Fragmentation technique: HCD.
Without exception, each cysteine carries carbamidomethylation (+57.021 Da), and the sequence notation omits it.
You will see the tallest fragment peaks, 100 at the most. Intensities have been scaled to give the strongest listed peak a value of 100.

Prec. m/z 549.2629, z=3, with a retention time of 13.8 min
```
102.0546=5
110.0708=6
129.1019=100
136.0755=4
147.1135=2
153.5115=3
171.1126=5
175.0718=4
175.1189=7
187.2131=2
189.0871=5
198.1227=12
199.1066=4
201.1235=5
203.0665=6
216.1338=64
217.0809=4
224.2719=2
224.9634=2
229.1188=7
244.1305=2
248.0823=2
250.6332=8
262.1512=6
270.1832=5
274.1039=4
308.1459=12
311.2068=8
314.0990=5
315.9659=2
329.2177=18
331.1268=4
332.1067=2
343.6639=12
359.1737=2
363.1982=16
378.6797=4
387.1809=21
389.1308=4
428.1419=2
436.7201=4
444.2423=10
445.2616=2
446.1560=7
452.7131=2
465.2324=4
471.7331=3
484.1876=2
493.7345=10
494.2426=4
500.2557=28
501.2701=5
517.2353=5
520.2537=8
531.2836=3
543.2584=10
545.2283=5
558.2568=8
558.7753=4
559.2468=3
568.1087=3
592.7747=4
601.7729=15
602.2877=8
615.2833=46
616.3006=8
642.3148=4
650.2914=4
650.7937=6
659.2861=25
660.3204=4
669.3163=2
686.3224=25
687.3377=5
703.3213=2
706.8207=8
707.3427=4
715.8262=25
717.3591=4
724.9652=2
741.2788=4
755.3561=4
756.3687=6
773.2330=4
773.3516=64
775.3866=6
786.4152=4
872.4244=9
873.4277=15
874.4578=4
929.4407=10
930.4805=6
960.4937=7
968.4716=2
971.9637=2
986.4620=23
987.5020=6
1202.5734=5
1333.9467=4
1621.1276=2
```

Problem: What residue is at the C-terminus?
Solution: Residue: arginine (R).

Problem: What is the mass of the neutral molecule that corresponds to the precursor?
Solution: 1644.767 Da. Working: subtract the proton mass 1.00728 from the m/z, then multiply by 3.

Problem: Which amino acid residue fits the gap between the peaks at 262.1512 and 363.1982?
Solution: Here the gap is 101.0470, a match for threonine (T) with its residue mass of 101.0477.

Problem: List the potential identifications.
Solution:
  SKIDSEGGVSAN[Deamidated]HTSR: very strong, 99%

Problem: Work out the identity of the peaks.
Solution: y1 at 175.1189, y2 at 262.1512, y3 at 363.1982, y4 at 500.2557, y4^2 at 250.6332, y5 at 615.2833, y5^2 at 308.1459, y6 at 686.3224, y6^2 at 343.6639, y7 at 773.3516, y7^2 at 387.1809, y8 at 872.4244, y8^2 at 436.7201, y9 at 929.4407, y10 at 986.4620, y10^2 at 493.7345, y11^2 at 558.2568, y12^2 at 601.7729, y13^2 at 659.2861, y14^2 at 715.8262, y15^3 at 520.2537, b2 at 216.1338, b3 at 329.2177, b4 at 444.2423, b5 at 531.2836, b6 at 660.3204, b7^2 at 359.1737, b9 at 873.4277, y12-H2O^2 at 592.7747, y14-H2O^2 at 706.8207, b2-H2O at 198.1227, b2-NH3 at 199.1066, b3-H2O at 311.2068, b6-H2O at 642.3148, b8-H2O^2 at 378.6797, b10-H2O^2 at 471.7331, precursor-H2O^3 at 543.2584, int. DS-CO at 175.0718, int. TS at 189.0871, int. ID-CO at 201.1235, int. DS at 203.0665, int. SE at 217.0809, int. ID at 229.1188, int. GVS at 244.1305, int. SEG at 274.1039, int. DSE-H2O at 314.0990, int. SEGG at 331.1268, int. DSE at 332.1067, int. DSEG at 389.1308, Imm-E at 102.0546, Imm-H at 110.0708